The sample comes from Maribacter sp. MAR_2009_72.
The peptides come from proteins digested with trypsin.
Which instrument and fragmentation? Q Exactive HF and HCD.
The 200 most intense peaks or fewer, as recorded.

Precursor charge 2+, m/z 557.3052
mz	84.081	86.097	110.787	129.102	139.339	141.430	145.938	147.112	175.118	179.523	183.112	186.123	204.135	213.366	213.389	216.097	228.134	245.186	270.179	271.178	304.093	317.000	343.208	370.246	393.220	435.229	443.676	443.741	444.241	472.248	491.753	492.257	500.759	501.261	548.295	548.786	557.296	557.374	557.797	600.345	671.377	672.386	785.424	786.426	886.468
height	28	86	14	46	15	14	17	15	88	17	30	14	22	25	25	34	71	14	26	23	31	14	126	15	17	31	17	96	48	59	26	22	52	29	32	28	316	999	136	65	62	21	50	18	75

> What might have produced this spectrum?
* LNTNAKEPAR (prob. 99%)

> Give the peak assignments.
84.081 [imm. K-NH3] | 86.097 [imm. L/I] | 175.118 [y1] | 216.097 [internal-NT] | 228.134 [b2] | 343.208 [y3] | 393.220 [y7²⁺] | 435.229 [y8-NH3²⁺] | 443.741 [y8²⁺] | 444.241 [y8²⁺+i] | 472.248 [y4] | 491.753 [y9-H2O²⁺] | 492.257 [y9-H2O²⁺+i] | 500.759 [y9²⁺] | 501.261 [y9²⁺+i] | 548.295 [precursor-H2O²⁺] | 548.786 [precursor-NH3²⁺] | 600.345 [y5] | 671.377 [y6] | 672.386 [y6+i] | 785.424 [y7] | 786.426 [y7+i] | 886.468 [y8]

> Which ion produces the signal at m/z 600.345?
The m/z 600.345 peak is y5, meaning the last 5 residues (KEPAR), charge 1+.

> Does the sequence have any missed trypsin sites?
Count: 1. Location: after K6.

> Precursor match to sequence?
Against the calculated m/z of 557.3042, the error is +1.8 ppm.